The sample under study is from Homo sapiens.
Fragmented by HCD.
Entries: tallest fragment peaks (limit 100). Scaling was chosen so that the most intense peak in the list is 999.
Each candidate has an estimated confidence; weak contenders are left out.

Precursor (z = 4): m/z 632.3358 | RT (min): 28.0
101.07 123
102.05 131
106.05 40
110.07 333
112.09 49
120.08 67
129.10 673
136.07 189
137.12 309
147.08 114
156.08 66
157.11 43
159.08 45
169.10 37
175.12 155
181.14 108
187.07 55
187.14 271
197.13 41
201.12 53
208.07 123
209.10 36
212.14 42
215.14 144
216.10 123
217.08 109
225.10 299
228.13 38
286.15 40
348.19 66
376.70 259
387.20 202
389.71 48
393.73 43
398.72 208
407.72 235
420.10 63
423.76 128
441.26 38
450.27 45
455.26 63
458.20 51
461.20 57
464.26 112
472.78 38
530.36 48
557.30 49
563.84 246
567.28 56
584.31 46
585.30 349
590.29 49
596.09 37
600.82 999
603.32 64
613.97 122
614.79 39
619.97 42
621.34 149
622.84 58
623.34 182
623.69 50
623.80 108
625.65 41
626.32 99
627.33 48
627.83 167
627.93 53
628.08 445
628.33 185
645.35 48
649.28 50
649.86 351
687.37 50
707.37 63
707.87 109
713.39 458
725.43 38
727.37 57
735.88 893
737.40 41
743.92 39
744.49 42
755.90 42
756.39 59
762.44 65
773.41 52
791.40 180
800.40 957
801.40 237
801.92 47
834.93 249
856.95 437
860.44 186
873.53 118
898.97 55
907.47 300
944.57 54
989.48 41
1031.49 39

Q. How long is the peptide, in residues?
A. Number of residues: 22.

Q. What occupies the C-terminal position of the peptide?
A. Residue: arginine (R).

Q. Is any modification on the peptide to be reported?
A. No, there is none to report.

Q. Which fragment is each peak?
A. 175.12: y1, 563.84: y9++, 649.86: y11++, 707.37: y12++, 735.88: y13++, 800.40: y14++, 856.95: y15++, 907.47: y16++, 286.15: b2, 387.20: b3, 585.30: b5, 713.39: b6, 407.72: b7++, 464.26: b8++, 557.30: b10++, 157.11: y1-H2O, 727.37: y13-NH3++, 791.40: y14-H2O++, 567.28: b5-H2O, 348.19: b6-H2O++, 398.72: b7-H2O++, 455.26: b8-H2O++, 627.83: p-H2O++++, 628.08: p-NH3++++, 159.08: EG-CO internal, 187.07: EG internal, 187.14: TL-CO internal, 197.13: TL-H2O internal, 201.12: IS internal, 215.14: TL internal, 101.07: Imm-Q, 102.05: Imm-E, 112.09: Imm-R-NH3, 628.33: p-NH3++++ iso1

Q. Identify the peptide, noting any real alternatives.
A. RETPTKTLEGDGDQERLISKPR (confidence 99%)

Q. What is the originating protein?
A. Protein AHNAK2 (AHNAK2, Q8IVF2), residues 226 to 247.

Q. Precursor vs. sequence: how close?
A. Theoretical m/z 632.3372; mass error -2.2 ppm.

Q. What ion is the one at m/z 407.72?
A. Ion b7++ is the peak at m/z 407.72: the first 7 residues (RETPTKT), charge 2+.